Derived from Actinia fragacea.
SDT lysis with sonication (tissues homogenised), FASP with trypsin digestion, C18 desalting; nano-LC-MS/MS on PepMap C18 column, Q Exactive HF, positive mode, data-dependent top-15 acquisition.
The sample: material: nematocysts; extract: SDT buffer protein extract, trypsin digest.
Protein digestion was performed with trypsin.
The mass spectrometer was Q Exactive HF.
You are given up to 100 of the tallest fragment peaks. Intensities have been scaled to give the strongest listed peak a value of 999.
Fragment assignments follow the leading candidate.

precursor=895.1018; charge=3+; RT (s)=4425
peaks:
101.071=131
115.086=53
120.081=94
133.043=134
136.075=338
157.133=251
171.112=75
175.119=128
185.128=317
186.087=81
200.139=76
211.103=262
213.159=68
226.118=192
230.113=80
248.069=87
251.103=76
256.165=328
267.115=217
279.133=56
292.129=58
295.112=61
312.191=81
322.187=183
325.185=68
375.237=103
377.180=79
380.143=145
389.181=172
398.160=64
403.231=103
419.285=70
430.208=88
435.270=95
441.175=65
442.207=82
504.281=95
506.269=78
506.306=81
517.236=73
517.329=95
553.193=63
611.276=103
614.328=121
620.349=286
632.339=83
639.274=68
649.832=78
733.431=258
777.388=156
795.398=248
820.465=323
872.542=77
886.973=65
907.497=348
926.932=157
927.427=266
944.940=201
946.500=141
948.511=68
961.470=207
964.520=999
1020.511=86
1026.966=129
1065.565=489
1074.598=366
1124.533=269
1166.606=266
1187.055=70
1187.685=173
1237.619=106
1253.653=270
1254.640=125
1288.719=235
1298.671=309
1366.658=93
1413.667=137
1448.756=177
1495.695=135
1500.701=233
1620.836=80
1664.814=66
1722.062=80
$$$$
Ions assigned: y1 175.119, y2 322.187, y3 435.270, y4 506.306, y5 620.349, y6 733.431, y7 820.465, y8 907.497, y9 964.520, y10 1065.565, y11 1166.606, y12 1253.653, y13 1413.667, y14 1500.701, y17^2 944.940, b2 185.128, b3 256.165, b4 403.231, b5 504.281, b6 632.339, b7 795.398, b9 1020.511, y9-H2O 946.500, b6-H2O 614.328, b7-H2O 777.388, a2 157.133, a4 375.237, int NA 186.087, int PQ 226.118, int TQ 230.113, int SC[Carbamidomethyl] 248.069, int YS 251.103, int QY 292.129, int FTQ 377.180, int QYP 389.181, int QYPQ 517.236, imm(Q) 101.071, imm(F) 120.081, imm(C(cam)) 133.043, imm(Y) 136.075
Top hit: AIAFTQYPQYSC[Carbamidomethyl]STTGSSINAIFR
ID confidence: high, 99%
Other possibilities: n/a
Molecular formula: C119H179N31O38S | Monoisotopic mass: 2682.2748 Da | Error: +3.3 ppm | From protein: Ferrochelatase (LOC116304400, A0A6P8IUY9) | Observed mass: 2682.284 Da | Order taken from the database: A1-I2, P8-Q9